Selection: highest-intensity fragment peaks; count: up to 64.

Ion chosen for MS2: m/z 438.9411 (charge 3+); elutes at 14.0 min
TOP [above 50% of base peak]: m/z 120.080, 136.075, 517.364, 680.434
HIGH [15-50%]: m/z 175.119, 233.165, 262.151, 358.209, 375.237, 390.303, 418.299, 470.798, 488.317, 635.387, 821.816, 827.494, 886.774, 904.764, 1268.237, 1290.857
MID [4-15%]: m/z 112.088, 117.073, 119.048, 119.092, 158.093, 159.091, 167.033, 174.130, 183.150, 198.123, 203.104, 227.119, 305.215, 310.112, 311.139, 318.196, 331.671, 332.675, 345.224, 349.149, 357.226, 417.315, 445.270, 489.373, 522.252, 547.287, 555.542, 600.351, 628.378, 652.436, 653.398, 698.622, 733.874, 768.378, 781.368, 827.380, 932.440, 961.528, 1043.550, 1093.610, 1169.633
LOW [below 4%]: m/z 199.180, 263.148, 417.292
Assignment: (+304.21)-IVYFILSR
ID confidence: confident
Error: -1.3 ppm
Cleavages seen: 7 of 7
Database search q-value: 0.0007
Protein: Anoctamin-6 (ANO6, Q4KMQ2)
Measured neutral mass: 1313.801 Da
Order not fixed by the main ion series: none
Labelled peaks:
- imm(F), 120.080
- b2, 517.364
- imm(Y), 136.075
- b3, 680.434
- b1, 418.299
- y4, 488.317
- y3, 375.237
- b4, 827.494
- y1, 175.119
- y3-NH3, 358.209
- y5, 635.387
- a1, 390.303
- y2, 262.151
- a3, 652.436
- y3-H2O, 357.226
- cleaved tag, 305.215
- imm(R-NH3), 112.088
- y1-NH3, 158.093
- internal YF, 311.139
- a2, 489.373
- y5^2+, 318.196

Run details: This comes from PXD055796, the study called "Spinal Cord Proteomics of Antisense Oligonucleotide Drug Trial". Species sampled: Homo sapiens. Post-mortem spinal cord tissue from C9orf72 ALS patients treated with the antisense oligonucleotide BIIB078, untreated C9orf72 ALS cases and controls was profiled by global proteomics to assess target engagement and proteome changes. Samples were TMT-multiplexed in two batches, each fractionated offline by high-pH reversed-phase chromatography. Conditions of this sample: run type: fraction series; material: spinal cord tissue; extract: high-pH reversed-phase peptide fraction; fraction: 60. For digestion, trypsin was used. Fragment spectra were generated by HCD and measured on Orbitrap Astral.